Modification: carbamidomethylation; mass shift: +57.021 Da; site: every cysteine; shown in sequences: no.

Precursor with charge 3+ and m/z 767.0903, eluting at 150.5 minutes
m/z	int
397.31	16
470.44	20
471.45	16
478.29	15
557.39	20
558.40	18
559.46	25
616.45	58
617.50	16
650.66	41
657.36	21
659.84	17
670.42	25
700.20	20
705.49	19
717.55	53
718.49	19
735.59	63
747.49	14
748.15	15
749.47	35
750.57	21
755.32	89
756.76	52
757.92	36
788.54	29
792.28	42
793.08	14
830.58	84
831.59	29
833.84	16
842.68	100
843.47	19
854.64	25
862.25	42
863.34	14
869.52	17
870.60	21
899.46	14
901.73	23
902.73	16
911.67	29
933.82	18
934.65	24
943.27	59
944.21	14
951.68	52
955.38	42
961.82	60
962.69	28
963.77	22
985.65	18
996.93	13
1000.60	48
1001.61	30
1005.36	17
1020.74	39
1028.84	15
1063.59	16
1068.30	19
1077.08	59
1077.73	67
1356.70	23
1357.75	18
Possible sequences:
* EIGDPYILVNNAGILTGGELLK	90%
Mods: none
Elemental formula: C104H171N25O33
Theoretical neutral mass: 2298.2471 Da
Share of listed intensity explained: 49%
Observed mass: 2298.249 Da
Order not fixed by the main ion series: E1-D4, P5-I7, V9-G13, E19-L20
Assignments: b4-H2O+ (397.31); y5+ (559.46); y6+ (616.45); y6+ iso1 (617.50); y13++ or b12++ (650.66); b6-H2O+ (657.36); y14++ (700.20); y7+ (717.55); y7+ iso1 (718.49); b14++ (735.59); y15++ (756.76); b7+ (788.54); b15++ (792.28); y8+ (830.58); y8+ iso1 (831.59); b16++ (842.68); b17-H2O++ (862.25); b18++ (899.46); b8+ (901.73); b8+ iso1 (902.73); y18++ (943.27); b20++ (1020.74); b21-H2O++ (1068.30); b21++ (1077.08); b13+ (1356.70); b13+ iso1 (1357.75)

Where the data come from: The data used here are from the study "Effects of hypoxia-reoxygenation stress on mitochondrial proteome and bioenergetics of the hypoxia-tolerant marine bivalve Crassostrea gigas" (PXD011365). Species: Magallana gigas. Sample details: material: gill mitochondria; extract: phosphoprotein-enriched mitochondrial proteins. Protease for the digest: trypsin. Method used for fragmentation: CID. Low-resolution MS/MS; allow 0.5 m/z on fragment masses.